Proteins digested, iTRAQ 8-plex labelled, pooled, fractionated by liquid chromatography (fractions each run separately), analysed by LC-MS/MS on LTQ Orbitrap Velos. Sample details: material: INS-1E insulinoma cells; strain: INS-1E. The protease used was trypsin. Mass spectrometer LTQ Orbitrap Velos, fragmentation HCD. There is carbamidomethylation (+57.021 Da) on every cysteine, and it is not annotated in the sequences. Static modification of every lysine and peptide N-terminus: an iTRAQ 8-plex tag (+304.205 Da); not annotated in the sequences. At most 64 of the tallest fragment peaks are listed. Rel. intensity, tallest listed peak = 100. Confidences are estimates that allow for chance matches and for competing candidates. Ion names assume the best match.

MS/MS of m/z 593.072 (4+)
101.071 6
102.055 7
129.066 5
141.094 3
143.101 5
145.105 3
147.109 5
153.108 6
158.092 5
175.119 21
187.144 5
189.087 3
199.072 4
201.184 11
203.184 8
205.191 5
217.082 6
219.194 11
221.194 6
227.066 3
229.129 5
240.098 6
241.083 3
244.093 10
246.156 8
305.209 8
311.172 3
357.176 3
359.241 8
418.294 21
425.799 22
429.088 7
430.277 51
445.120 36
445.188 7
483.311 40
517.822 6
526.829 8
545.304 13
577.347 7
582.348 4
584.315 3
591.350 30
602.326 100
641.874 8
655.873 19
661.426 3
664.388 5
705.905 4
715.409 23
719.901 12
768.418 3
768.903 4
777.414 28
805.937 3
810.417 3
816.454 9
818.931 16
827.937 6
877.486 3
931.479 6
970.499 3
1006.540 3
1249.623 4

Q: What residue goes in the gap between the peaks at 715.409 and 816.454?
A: The gap equals 101.045 and corresponds to threonine (T), which has a residue mass of 101.048.

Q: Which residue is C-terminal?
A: R, that is, arginine.

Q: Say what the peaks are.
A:
imm Q 101.071
imm E 102.055
y1-NH3 158.092
y1 175.119
int SE-CO 189.087
int SE-H2O 199.072
int SE 217.082
y2-NH3 229.129
int QD 244.093
y2 246.156
intact tag 305.209
int LGDA 357.176
y3 359.241
b1 418.294
b2++ 425.799
y4 430.277
b3++ 483.311
b4-H2O++ 517.822
b4++ 526.829
y5 545.304
b5-H2O++ 582.348
y6-H2O 584.315
b5++ 591.350
y6 602.326
b6++ 655.873
y7 715.409
b7++ 719.901
b8-H2O++ 768.418
b8-NH3++ 768.903
b8++ 777.414
y8 816.454
b9-H2O++ 818.931
b9++ 827.937
y9 931.479
b12++ 970.499

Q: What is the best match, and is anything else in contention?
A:
1. LKDSEEQDTLGDALAR | secure

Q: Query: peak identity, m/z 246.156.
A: m/z 246.156: y2, the last 2 residues (AR), charge 1+.

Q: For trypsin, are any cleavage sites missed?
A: Uncut after K2; total 1.